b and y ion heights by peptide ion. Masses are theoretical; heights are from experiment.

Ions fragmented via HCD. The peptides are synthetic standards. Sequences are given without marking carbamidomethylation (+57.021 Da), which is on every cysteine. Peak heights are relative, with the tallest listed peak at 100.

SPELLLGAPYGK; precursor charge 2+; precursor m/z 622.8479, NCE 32
-----
mass=147.113 h=4 assignment=y(1)
mass=185.092 h=32 assignment=b(2)
mass=204.134 h=18 assignment=y(2)
mass=314.135 h=75 assignment=b(3)
mass=367.198 h=7 assignment=y(3)
mass=427.219 h=45 assignment=b(4)
mass=464.250 h=100 assignment=y(4)
mass=535.287 h=18 assignment=y(5)
mass=540.303 h=28 assignment=b(5)
mass=579.332 h=13 assignment=y(11)++
mass=592.309 h=90 assignment=y(6)
mass=653.387 h=6 assignment=b(6)
mass=705.393 h=83 assignment=y(7)
mass=710.408 h=3 assignment=b(7)
mass=781.445 h=3 assignment=b(8)
mass=818.477 h=64 assignment=y(8)
mass=931.561 h=29 assignment=y(9)
mass=1060.604 h=19 assignment=y(10)
-----

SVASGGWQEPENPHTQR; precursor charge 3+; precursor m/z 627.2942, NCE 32
-----
mass=175.119 h=29 assignment=y(1)
mass=187.108 h=67 assignment=b(2)
mass=258.145 h=20 assignment=b(3)
mass=303.178 h=12 assignment=y(2)
mass=319.672 h=6 assignment=y(5)++
mass=345.177 h=6 assignment=b(4)
mass=404.225 h=17 assignment=y(3)
mass=489.741 h=45 assignment=y(8)++
mass=554.263 h=9 assignment=y(9)++
mass=618.292 h=24 assignment=y(10)++
mass=638.337 h=55 assignment=y(5)
mass=711.331 h=11 assignment=y(11)++
mass=752.380 h=13 assignment=y(6)
mass=768.353 h=12 assignment=y(13)++
mass=789.353 h=7 assignment=b(15)++
mass=811.869 h=15 assignment=y(14)++
mass=847.388 h=15 assignment=y(15)++
mass=881.422 h=7 assignment=y(7)
mass=978.475 h=100 assignment=y(8)
mass=1107.518 h=21 assignment=y(9)
mass=1235.576 h=7 assignment=y(10)
-----

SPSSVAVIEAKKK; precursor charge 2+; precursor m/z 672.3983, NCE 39
-----
mass=147.113 h=25 assignment=y(1)
mass=185.092 h=100 assignment=b(2)
mass=272.124 h=36 assignment=b(3)
mass=275.208 h=28 assignment=y(2)
mass=359.156 h=22 assignment=b(4)
mass=403.303 h=25 assignment=y(3)
mass=408.271 h=2 assignment=y(7)++
mass=458.225 h=10 assignment=b(5)
mass=474.340 h=33 assignment=y(4)
mass=529.262 h=14 assignment=b(6)
mass=536.840 h=2 assignment=y(10)++
mass=599.346 h=4 assignment=b(12)++
mass=603.382 h=25 assignment=y(5)
mass=628.330 h=8 assignment=b(7)
mass=628.882 h=9 assignment=y(12)++
mass=716.466 h=35 assignment=y(6)
mass=815.535 h=30 assignment=y(7)
mass=886.572 h=69 assignment=y(8)
mass=985.640 h=15 assignment=y(9)
mass=1072.672 h=17 assignment=y(10)
mass=1159.704 h=31 assignment=y(11)
-----

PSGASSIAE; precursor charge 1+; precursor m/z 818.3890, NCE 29
-----
mass=185.092 h=12 assignment=b(2)
mass=219.098 h=9 assignment=y(2)
mass=242.114 h=25 assignment=b(3)
mass=313.151 h=100 assignment=b(4)
mass=332.182 h=5 assignment=y(3)
mass=400.183 h=76 assignment=b(5)
mass=419.214 h=2 assignment=y(4)
mass=487.215 h=66 assignment=b(6)
mass=506.246 h=5 assignment=y(5)
mass=600.299 h=75 assignment=b(7)
mass=634.304 h=5 assignment=y(7)
mass=671.336 h=60 assignment=b(8)
mass=721.336 h=4 assignment=y(8)
-----

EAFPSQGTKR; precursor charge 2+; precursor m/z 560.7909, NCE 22
-----
mass=175.119 h=4 assignment=y(1)
mass=201.087 h=25 assignment=b(2)
mass=303.214 h=1 assignment=y(2)
mass=348.155 h=20 assignment=b(3)
mass=387.217 h=70 assignment=y(7)++
mass=445.208 h=1 assignment=b(4)
mass=460.751 h=66 assignment=y(8)++
mass=496.270 h=13 assignment=y(9)++
mass=589.342 h=3 assignment=y(5)
mass=660.299 h=2 assignment=b(6)
mass=676.374 h=7 assignment=y(6)
mass=773.426 h=100 assignment=y(7)
mass=920.495 h=7 assignment=y(8)
mass=946.463 h=2 assignment=b(9)
-----

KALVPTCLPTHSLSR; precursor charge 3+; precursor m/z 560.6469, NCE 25
-----
mass=175.119 h=2 assignment=y(1)
mass=200.139 h=4 assignment=b(2)
mass=300.167 h=4 assignment=y(5)++
mass=313.223 h=3 assignment=b(3)
mass=375.235 h=1 assignment=y(3)
mass=385.715 h=2 assignment=b(7)++
mass=399.217 h=12 assignment=y(7)++
mass=412.292 h=21 assignment=b(4)
mass=455.759 h=1 assignment=y(8)++
mass=462.267 h=4 assignment=y(4)
mass=535.774 h=2 assignment=y(9)++
mass=586.298 h=3 assignment=y(10)++
mass=599.326 h=3 assignment=y(5)
mass=609.837 h=2 assignment=b(11)++
mass=634.824 h=100 assignment=y(11)++
mass=684.359 h=14 assignment=y(12)++
mass=700.374 h=2 assignment=y(6)
mass=740.901 h=12 assignment=y(13)++
mass=753.411 h=1 assignment=b(14)++
mass=770.423 h=6 assignment=b(7)
mass=776.419 h=15 assignment=y(14)++
mass=797.426 h=21 assignment=y(7)
mass=883.507 h=5 assignment=b(8)
mass=910.510 h=2 assignment=y(8)
mass=1268.642 h=3 assignment=y(11)
-----

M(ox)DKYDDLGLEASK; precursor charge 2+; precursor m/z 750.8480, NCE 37
-----
mass=147.113 h=57 assignment=y(1)
mass=234.145 h=100 assignment=y(2)
mass=263.070 h=35 assignment=b(2)
mass=305.182 h=79 assignment=y(3)
mass=391.165 h=14 assignment=b(3)
mass=434.225 h=46 assignment=y(4)
mass=477.697 h=6 assignment=b(8)++
mass=547.309 h=16 assignment=y(5)
mass=554.228 h=11 assignment=b(4)
mass=604.330 h=43 assignment=y(6)
mass=619.817 h=18 assignment=y(11)++
mass=669.255 h=14 assignment=b(5)
mass=677.330 h=12 assignment=y(12)++
mass=717.414 h=35 assignment=y(7)
mass=784.282 h=16 assignment=b(6)
mass=832.441 h=26 assignment=y(8)
mass=897.366 h=9 assignment=b(7)
mass=947.468 h=46 assignment=y(9)
mass=954.387 h=42 assignment=b(8)
mass=1067.471 h=11 assignment=b(9)
mass=1110.531 h=54 assignment=y(10)
mass=1238.626 h=6 assignment=y(11)
-----

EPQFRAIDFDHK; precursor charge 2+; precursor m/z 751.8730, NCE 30
-----
mass=147.113 h=14 assignment=y(1)
mass=284.172 h=71 assignment=y(2)
mass=399.199 h=3 assignment=y(3)
mass=546.267 h=24 assignment=y(4)
mass=638.825 h=3 assignment=y(10)++
mass=658.331 h=3 assignment=b(5)
mass=661.294 h=3 assignment=y(5)
mass=678.820 h=48 assignment=b(11)++
mass=687.352 h=49 assignment=y(11)++
mass=842.452 h=2 assignment=b(7)
mass=845.415 h=3 assignment=y(7)
mass=957.479 h=41 assignment=b(8)
mass=1104.547 h=3 assignment=b(9)
mass=1219.574 h=100 assignment=b(10)
mass=1356.633 h=10 assignment=b(11)
-----

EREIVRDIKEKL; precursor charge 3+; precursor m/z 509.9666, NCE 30
-----
mass=132.102 h=29 assignment=y(1)
mass=260.197 h=29 assignment=y(2)
mass=449.741 h=29 assignment=b(7)++
mass=570.330 h=71 assignment=b(9)++
mass=634.852 h=100 assignment=b(10)++
mass=698.899 h=71 assignment=b(11)++
-----